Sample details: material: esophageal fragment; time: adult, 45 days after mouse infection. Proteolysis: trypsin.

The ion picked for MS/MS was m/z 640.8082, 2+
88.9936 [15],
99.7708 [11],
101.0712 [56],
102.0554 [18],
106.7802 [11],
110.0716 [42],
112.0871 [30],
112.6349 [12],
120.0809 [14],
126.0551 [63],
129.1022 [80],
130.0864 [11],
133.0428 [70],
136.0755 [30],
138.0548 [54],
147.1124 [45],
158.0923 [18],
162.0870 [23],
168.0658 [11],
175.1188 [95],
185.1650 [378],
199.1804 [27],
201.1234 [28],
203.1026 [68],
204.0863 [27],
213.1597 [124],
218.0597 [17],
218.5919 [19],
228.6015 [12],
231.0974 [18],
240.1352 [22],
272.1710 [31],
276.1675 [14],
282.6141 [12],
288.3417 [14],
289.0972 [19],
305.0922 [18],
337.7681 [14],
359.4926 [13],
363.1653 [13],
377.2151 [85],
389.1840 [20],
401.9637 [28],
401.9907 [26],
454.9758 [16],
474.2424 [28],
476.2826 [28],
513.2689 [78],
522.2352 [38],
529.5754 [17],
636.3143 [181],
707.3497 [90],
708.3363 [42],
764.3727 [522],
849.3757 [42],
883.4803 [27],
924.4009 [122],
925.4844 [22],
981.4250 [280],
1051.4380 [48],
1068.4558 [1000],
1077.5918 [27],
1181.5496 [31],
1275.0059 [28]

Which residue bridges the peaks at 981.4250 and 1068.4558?
Delta = 87.0308; match: serine (S) (residue mass 87.0320).

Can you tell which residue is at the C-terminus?
Arginine, i.e. R.

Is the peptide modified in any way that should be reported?
Yes, it has carbamidomethylation on C5 and carbamidomethylation on C8.

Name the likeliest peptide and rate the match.
VLSGC(cam)GAC(cam)VTTR [high, 99%]

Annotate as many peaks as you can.
y1 (175.1188), y2 (276.1675), y3 (377.2151), y4 (476.2826), y5 (636.3143), y6 (707.3497), y7 (764.3727), y8 (924.4009), y9 (981.4250), y10 (1068.4558), y11 (1181.5496), b2 (213.1597), y1-NH3 (158.0923), y10-NH3 (1051.4380), a2 (185.1650), int(LS) (201.1234), int(TT) (203.1026), int(GC(cam)) (218.0597), int(C(cam)GA) (289.0972), int(SGC(cam)) (305.0922), imm R-NH3 (112.0871), imm C(cam) (133.0428)